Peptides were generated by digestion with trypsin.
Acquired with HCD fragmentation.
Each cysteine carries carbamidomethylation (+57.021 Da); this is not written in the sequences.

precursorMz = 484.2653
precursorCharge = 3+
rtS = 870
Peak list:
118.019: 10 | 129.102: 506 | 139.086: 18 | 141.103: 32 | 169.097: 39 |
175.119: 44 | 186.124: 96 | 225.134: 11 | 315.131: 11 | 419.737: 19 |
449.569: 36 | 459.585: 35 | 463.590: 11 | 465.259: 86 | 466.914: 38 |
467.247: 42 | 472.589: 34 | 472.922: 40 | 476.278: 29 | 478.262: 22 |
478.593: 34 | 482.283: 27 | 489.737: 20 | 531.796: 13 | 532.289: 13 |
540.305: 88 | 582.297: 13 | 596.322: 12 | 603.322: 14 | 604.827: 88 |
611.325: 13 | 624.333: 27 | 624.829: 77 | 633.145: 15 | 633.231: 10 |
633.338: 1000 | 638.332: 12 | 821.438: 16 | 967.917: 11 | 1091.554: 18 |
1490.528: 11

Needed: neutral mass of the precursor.
The value is 1449.774 Da, the product of (m/z − 1.00728) and 3.

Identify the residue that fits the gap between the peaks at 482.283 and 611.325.
The interval measures 129.042 and matches glutamate (E), residue mass 129.043.

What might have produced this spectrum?
GKGEQIAREHGIR - near certain

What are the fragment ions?
b2-NH3+ 169.097
y1+ 175.119
b2+ 186.124
b3-H2O+ 225.134
int. GEQ 315.131
y7++ 419.737
y4-NH3+ 465.259
y8++ 476.278
precursor-H2O+++ 478.262
precursor-NH3+++ 478.593
y4+ 482.283
y9-NH3++ 531.796
y9++ 540.305
b11++ 582.297
y10++ 604.827
y5+ 611.325
y11-H2O++ 624.333
y11-NH3++ 624.829
y11++ 633.338
y7-NH3+ 821.438